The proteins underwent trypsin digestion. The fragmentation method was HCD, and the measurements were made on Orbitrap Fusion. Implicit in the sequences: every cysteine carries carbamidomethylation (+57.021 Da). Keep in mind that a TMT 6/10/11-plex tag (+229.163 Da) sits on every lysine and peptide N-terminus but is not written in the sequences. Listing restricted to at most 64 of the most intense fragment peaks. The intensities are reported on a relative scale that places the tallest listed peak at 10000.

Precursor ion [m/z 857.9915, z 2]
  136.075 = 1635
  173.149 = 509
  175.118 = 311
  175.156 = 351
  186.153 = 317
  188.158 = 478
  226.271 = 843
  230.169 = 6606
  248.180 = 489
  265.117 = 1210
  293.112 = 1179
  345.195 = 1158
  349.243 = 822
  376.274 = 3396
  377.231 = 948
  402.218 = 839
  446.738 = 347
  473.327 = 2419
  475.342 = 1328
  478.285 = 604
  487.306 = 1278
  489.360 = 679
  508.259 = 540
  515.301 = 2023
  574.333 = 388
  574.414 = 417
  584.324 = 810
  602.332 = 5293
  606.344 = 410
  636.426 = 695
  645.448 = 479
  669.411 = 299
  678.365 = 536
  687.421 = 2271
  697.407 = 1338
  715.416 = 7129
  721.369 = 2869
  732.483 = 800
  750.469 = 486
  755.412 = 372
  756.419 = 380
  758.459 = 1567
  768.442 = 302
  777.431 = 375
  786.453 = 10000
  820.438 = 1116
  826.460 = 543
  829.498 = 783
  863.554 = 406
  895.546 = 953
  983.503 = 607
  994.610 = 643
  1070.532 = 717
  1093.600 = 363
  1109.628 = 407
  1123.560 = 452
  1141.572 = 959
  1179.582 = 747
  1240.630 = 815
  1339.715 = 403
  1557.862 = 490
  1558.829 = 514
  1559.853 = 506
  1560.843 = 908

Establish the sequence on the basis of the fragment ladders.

Precursor (2+) at m/z 857.9915: neutral mass 1713.968 Da.

Here is the y series, read from the C-terminus and starting from water plus a proton (19.018):
y1 376.274: +357.256 = K(+229.16)
y2 475.342: +99.068 = V
y3 574.414: +99.072 = V
y4 645.448: +71.034 = A
y5 732.483: +87.035 = S
y6 895.546: +163.063 = Y
y7 994.610: +99.064 = V
y8 1109.628: +115.018 = D
What remains between the final y ion and the whole peptide (MH+)? 605.35 = an unread stretch

From a start of one proton (1.007), the b ions read from the N-terminal end:
b1 377.231: +376.224 = F with the terminal +229.16
b2 478.285: +101.054 = T
b3 606.344: +128.059 = Q
b4 721.369: +115.025 = D
b5 820.438: +99.069 = V
b6 983.503: +163.065 = Y
b7 1070.532: +87.029 = S
b8 1141.572: +71.040 = A
b9 1240.630: +99.058 = V
b10 1339.715: +99.085 = V
Subtract the last b ion from the whole peptide (MH+, less water): 357.25 = K(+229.16)

The peptide FTQDVYSAVVK is the match, with a theoretical mass of 1713.971 Da.

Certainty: near certain, 99%
Fragment matches:
- 136.075: Y immonium
- 230.169: cleaved tag
- 349.243: a1
- 376.274: y1
- 377.231: b1
- 475.342: y2
- 478.285: b2
- 574.414: y3
- 606.344: b3
- 645.448: y4
- 721.369: b4
- 732.483: y5
- 820.438: b5
- 895.546: y6
- 983.503: b6
- 994.610: y7
- 1070.532: b7
- 1109.628: y8
- 1123.560: b8-H2O
- 1141.572: b8
- 1240.630: b9
- 1339.715: b10